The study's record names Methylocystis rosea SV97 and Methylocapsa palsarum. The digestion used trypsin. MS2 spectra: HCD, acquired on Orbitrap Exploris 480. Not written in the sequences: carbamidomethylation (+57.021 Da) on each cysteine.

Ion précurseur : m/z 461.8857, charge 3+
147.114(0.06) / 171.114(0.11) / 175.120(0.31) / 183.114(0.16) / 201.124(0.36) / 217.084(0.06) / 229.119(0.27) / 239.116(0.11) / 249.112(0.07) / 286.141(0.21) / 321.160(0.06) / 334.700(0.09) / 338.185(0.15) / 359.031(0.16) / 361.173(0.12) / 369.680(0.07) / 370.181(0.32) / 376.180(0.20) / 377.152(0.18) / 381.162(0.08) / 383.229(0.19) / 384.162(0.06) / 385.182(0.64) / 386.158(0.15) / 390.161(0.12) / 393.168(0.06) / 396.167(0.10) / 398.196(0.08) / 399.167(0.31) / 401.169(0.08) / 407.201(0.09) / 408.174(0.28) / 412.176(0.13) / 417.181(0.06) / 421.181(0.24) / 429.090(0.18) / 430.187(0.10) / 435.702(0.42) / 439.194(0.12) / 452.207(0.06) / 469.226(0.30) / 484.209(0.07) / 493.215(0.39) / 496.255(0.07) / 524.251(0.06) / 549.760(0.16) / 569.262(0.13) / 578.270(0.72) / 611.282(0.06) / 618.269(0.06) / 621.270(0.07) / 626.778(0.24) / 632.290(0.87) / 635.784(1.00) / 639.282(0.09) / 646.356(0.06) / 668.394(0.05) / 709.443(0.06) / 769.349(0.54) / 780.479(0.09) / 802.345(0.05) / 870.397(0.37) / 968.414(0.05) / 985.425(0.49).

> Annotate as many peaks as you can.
{"y1": 175.120, "y2": 338.185, "y4": 632.290, "y5": 769.349, "y5++": 385.182, "y6": 870.397, "y6++": 435.702, "y7": 985.425, "y7++": 493.215, "y8++": 549.760, "y9++": 578.270, "y10++": 635.784, "b2": 229.119, "b3": 286.141, "y2-NH3": 321.160, "y7-H2O++": 484.209, "y9-H2O++": 569.262, "y10-H2O++": 626.778, "a2": 201.124, "int GL": 171.114, "int DT": 217.084, "int TH": 239.116, "int N(deam)GLD": 401.169}

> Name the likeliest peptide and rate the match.
IN(deam)GLDTHFM(ox)YR
Conf.: confident